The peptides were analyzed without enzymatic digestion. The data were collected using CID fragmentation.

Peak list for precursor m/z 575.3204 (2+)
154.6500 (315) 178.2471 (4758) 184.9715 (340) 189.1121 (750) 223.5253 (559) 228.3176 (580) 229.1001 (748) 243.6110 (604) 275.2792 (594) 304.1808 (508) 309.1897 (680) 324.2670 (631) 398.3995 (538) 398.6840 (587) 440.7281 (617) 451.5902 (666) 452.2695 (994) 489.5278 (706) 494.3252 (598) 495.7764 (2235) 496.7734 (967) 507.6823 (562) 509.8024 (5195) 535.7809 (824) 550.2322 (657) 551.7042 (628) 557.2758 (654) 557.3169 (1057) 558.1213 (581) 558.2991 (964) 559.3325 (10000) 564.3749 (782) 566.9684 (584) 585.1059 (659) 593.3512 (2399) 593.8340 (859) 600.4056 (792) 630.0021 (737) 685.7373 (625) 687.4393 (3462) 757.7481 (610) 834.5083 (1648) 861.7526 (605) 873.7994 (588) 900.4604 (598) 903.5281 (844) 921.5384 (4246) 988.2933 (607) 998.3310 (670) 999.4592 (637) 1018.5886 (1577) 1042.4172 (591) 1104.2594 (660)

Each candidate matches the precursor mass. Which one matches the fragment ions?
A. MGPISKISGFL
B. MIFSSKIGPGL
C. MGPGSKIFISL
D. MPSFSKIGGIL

It is D, MPSFSKIGGIL. Matches among the b and y ions: 2 for A, 2 for B, 2 for C and 8 for D.

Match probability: 99%
Peak assignments:
229.1001,b2
452.2695,y9-H2O^2
509.8024,y10^2
550.2322,b5
600.4056,y6
687.4393,y7
834.5083,y8
903.5281,y9-H2O
921.5384,y9
1018.5886,y10